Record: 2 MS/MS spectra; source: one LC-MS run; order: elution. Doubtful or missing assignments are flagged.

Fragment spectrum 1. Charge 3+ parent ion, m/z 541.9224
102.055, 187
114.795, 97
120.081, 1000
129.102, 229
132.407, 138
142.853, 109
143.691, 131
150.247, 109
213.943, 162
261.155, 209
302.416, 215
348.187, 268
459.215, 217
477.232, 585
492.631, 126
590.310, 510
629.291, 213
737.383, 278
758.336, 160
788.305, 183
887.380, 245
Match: VNK(cam)DDEEFIESNK, 45%; else (cam)-VNKDDEEFIESNK, 20%
Annotated peaks, taking the likeliest candidate: 102.055 = immonium E; 120.081 = immonium F; 129.102 = y1-H2O+; 261.155 = y2+; 348.187 = y3+; 459.215 = y4-H2O+; 477.232 = y4+; 590.310 = y5+; 629.291 = b5+; 737.383 = y6+; 758.336 = b6+; 887.380 = b7+

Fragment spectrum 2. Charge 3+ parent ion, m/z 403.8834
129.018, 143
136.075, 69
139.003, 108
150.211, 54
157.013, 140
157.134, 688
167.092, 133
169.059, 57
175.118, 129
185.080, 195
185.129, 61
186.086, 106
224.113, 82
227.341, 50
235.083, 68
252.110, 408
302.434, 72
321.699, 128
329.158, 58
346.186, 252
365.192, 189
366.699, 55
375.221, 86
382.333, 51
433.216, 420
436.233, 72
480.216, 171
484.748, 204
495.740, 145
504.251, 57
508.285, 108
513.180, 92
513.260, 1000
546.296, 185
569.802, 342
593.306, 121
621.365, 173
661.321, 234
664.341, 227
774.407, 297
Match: ALGH(cam)LDLSGNR, 90%
Modifications: carbamidomethylation on H4 | Matched intensity: 70% | Cleavages seen: 9 of 10 | Protein's organism: Homo sapiens
Annotated peaks: 157.134 = a2+; 175.118 = y1+; 185.129 = b2+; 224.113 = int GH(cam)-CO; 252.110 = int GH(cam); 329.158 = y3-NH3+; 346.186 = y3+; 365.192 = int LGH(cam); 433.216 = y4+; 436.233 = b4+; 480.216 = int GH(cam)LD; 484.748 = y8++; 504.251 = y9-H2O++; 513.260 = y9++; 546.296 = y5+; 569.802 = y10++; 661.321 = y6+; 664.341 = b6+; 774.407 = y7+

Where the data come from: The sample analysed here came from Homo sapiens. Sample details: material: synovial fluid. enzyme=trypsin. Peptides were fragmented with HCD and the spectra were recorded on Q Exactive HF-X.